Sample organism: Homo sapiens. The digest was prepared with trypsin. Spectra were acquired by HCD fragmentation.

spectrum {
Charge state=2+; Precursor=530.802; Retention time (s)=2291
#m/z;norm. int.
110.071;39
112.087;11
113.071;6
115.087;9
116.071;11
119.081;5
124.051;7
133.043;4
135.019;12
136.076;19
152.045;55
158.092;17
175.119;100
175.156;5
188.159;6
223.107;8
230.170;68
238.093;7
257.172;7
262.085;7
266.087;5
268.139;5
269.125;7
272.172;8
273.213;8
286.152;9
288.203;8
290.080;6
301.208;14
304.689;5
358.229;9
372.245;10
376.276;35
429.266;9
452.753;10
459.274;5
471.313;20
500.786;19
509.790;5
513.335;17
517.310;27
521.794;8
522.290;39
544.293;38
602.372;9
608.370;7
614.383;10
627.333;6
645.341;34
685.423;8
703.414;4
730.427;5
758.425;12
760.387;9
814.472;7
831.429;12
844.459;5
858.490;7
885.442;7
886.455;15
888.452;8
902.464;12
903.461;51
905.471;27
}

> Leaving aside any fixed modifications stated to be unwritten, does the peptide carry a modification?
Yes, the peptide is modified: a TMT 6/10/11-plex tag on the N-terminus.

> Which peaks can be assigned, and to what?
m/z 175.119: y1
m/z 517.310: y4
m/z 301.208: b1
m/z 429.266: b2
m/z 544.293: b3
m/z 645.341: b4
m/z 758.425: b5
m/z 158.092: y1-NH3
m/z 286.152: y2-NH3
m/z 627.333: b4-H2O
m/z 273.213: a1
m/z 730.427: a5
m/z 521.794: precursor-H2O 2+
m/z 522.290: precursor-NH3 2+
m/z 112.087: immonium R-NH3
m/z 230.170: whole tag

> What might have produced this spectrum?
- [+229.1629]-AQDTLQR, probability 99%

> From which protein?
CCAAT/enhancer-binding protein gamma (CEBPG, P53567), residues 87 to 93.

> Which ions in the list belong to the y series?
y1 and y4.